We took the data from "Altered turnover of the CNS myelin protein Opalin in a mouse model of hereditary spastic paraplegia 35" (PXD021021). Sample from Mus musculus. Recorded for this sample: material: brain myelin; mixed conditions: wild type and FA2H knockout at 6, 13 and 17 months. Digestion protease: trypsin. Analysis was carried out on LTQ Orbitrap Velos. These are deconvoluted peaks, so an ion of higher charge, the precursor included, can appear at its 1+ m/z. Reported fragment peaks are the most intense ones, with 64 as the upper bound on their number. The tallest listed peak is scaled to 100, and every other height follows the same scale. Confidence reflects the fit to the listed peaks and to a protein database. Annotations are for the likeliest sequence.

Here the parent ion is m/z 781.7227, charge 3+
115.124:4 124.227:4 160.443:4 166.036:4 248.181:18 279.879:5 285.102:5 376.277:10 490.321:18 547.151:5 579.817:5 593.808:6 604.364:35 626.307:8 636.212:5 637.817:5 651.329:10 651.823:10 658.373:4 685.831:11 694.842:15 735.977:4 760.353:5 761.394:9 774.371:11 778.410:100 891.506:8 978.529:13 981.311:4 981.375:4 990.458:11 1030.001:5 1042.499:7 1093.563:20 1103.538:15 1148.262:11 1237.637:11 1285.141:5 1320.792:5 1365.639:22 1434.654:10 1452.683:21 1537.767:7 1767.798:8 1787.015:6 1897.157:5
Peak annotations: y4 (778.410), y3 (604.364), b9 (1365.639), b10 (1452.683), y7 (1093.563), y2 (490.321), b7 (1103.538), y6 (978.529), b6 (990.458), b11-H2O^2+ (774.371), b10-H2O (1434.654), y1 (376.277), y4-NH3 (761.394), y5 (891.506)
Proposed peptide: [TMT6plex]-M[Oxidation]HESLM[Oxidation]LFDSIC[Propionamide]NNK[TMT6plex] (prob. 0.98)
PTMs: a TMT 6/10/11-plex tag on the N-terminus, oxidation on M1, oxidation on M6, propionamide on C12 and a TMT 6/10/11-plex tag on K15 | Molecular formula: C94[13C]8H165N23[15N]2O31S3 | Bond coverage: 9 of 14 | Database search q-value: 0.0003 | Protein: Guanine nucleotide-binding protein G(o) subunit alpha (Gnao1, P18872) | Residues: 244-258 | Species: Mus musculus | Precursor neutral mass: 2342.146 Da